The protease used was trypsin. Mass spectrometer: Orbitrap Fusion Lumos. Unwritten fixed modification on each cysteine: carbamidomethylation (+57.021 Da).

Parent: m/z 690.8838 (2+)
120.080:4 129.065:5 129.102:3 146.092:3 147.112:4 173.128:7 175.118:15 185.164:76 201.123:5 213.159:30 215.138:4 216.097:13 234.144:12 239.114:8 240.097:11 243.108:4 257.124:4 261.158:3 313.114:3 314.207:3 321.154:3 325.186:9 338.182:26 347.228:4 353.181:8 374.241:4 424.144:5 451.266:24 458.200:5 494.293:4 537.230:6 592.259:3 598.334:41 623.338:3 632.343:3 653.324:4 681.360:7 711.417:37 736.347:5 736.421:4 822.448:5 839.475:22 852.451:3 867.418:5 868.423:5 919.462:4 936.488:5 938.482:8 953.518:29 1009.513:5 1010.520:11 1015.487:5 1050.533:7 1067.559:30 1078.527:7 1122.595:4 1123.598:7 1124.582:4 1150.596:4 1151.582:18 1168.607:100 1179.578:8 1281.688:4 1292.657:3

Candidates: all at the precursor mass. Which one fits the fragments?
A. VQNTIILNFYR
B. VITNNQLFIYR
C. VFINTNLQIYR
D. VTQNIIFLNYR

VITNNQLFIYR, labeled B. Per candidate, the matched b and y ions number 3 for A, 12 for B, 4 for C and 4 for D.

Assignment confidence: near certain, 99%
Peak labels:
120.08 → immonium F
175.12 → y1
185.16 → a2
213.16 → b2
215.14 → int IT
216.10 → int TN
243.11 → int NQ
261.16 → int LF
314.21 → b3
321.15 → y2-NH3
338.18 → y2
374.24 → int LFI
451.27 → y3
458.20 → int TNNQ
598.33 → y4
632.34 → y10-H2O++
653.32 → b6-NH3
711.42 → y5
822.45 → y6-NH3
839.48 → y6
936.49 → y7-NH3
953.52 → y7
1050.53 → y8-NH3
1067.56 → y8
1150.60 → y9-H2O
1151.58 → y9-NH3
1168.61 → y9
1281.69 → y10